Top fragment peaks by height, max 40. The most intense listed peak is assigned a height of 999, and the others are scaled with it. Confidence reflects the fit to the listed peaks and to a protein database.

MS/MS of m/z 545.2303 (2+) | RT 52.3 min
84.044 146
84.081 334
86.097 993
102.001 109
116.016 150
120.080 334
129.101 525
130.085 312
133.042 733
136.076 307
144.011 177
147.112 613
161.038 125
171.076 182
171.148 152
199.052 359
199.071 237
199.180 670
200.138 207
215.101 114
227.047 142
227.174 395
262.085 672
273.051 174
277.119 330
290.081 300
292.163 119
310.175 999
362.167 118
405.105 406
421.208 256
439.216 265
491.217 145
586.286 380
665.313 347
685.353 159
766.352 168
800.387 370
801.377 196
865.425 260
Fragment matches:
ion	m/z
imm. E-H2O	84.04
imm. K-NH3	84.08
imm. F	120.08
y1-H2O	129.10
y1-NH3	130.09
a1	133.04
imm. Y	136.08
y1	147.11
DV internal	215.10
a2	262.09
FE internal	277.12
b2	290.08
y2-H2O	292.16
y2	310.18
DVF internal	362.17
b3	405.11
y3-H2O	421.21
y3	439.22
y4	586.29
y5	685.35
y6	800.39
Potential peptides:
- C[+57.0215]EDVFEYK	0.99
Modifications: carbamidomethylation on C1
Formula: C48H68N10O17S
Theoretical neutral mass: 1088.4485 Da
Mass error: -2.2 ppm
Explained intensity: 60%
Backbone bonds with an ion: 6 of 7
Species: Saccharomyces cerevisiae
Precursor neutral mass: 1088.446 Da
Order not fixed by the main ion series: C1-E2

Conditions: Sample: Saccharomyces cerevisiae. Sample details: strain: S288c (ATCC 204508); material: tryptic digest of whole cells with spiked-in protein digests; spike-in mixture: sample 1. The peptides result from digestion with trypsin. MS instrument: Q Exactive | fragmentation: HCD.